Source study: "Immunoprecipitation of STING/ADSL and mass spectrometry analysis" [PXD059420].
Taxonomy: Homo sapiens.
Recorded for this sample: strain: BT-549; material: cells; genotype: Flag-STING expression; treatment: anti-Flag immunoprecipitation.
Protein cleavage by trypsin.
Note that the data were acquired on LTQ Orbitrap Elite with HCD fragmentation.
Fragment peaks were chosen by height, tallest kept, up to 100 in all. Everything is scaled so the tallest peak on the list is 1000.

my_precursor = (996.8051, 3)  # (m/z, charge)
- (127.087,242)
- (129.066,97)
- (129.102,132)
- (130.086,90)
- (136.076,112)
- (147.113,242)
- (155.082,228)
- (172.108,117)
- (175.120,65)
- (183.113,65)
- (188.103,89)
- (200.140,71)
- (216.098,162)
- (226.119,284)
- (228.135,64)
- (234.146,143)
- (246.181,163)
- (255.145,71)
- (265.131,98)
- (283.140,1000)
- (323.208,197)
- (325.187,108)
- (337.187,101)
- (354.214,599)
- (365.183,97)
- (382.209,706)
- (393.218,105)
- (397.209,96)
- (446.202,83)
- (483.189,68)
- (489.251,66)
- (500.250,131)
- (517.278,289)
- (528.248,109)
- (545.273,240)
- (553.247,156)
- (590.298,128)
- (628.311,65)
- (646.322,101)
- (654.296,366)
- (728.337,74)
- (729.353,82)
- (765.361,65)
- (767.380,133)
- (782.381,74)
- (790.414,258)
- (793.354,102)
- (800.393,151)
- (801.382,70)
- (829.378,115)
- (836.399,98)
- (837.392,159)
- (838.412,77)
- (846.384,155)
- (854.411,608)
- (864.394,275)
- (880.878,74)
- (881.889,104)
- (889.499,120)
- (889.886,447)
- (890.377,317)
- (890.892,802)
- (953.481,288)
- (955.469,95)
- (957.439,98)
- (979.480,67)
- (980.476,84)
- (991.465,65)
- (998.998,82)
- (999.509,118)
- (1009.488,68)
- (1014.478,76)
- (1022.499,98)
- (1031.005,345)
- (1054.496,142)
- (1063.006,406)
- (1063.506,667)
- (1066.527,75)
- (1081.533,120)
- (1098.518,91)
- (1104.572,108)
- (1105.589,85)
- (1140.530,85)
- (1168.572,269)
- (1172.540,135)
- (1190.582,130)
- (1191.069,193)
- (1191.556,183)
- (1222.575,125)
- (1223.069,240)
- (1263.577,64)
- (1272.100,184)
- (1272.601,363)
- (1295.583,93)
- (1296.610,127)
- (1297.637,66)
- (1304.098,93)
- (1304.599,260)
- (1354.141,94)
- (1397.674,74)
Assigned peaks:
147.113 y1
246.181 y2
393.218 y3
553.247 y4
654.296 y5
767.380 y6
854.411 y7
953.481 y8
1081.533 y9
1168.572 y10
1397.674 y12
1222.575 y21(2+)
1304.098 y22(2+)
155.082 b2
283.140 b3
382.209 b4
545.273 b5
646.322 b6
129.102 y1-H2O
130.086 y1-NH3
489.251 y4-CH4SO
590.298 y5-CH4SO
790.414 y7-CH4SO
836.399 y7-H2O
837.392 y7-NH3
1104.572 y10-CH4SO
1272.100 y22-CH4SO(2+)
1295.583 y22-NH3(2+)
265.131 b3-H2O
365.183 b4-NH3
528.248 b5-NH3
628.311 b6-H2O
127.087 a2
255.145 a3
354.214 a4
517.278 a5
323.208 int(PPK)
325.187 int(PQV)
136.076 imm Y
1223.069 y21(2+) 13C
1272.601 y22-CH4SO(2+) 13C
1304.599 y22(2+) 13C
Candidate peptides:
1. GPQVYTMAPPKEEM(+31.99)TQSQVSITC(+57.02)M(+15.99)VK	60%
2. GPQVYTM(+31.99)APPKEEMTQSQVSITC(+57.02)M(+15.99)VK	25%
3. anything else	15%
Neutral mass: 2987.393 Da